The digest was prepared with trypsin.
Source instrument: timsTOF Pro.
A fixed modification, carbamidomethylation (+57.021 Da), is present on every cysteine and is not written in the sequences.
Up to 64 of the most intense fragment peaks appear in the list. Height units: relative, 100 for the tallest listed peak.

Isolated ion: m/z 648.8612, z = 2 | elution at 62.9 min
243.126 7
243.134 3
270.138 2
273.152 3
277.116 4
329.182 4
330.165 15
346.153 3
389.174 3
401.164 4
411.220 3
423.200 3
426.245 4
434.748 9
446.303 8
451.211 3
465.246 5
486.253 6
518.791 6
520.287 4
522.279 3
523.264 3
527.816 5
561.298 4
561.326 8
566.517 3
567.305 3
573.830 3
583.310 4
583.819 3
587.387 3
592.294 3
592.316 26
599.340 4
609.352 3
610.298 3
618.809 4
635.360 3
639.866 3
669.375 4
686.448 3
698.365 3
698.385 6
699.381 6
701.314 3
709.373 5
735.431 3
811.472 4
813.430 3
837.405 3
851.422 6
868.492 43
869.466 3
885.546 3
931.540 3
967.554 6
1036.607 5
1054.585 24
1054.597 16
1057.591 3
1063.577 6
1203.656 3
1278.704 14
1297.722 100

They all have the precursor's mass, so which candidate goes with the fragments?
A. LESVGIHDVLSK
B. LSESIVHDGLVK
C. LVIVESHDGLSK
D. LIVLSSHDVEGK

Option A.

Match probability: 0.99
Explained peaks:
243.134 b2
330.165 b3
411.220 b4-H2O
423.200 int(GIHD)
434.748 y8++
446.303 y4
465.246 int(IHDV)
486.253 b5
518.791 y10-H2O++
561.326 y5
583.310 y11-H2O++
592.316 y11++
599.340 b6
639.866 p-H2O++
698.385 y6
811.472 y7
851.422 b8
868.492 y8
967.554 y9
1054.585 y10
1063.577 b10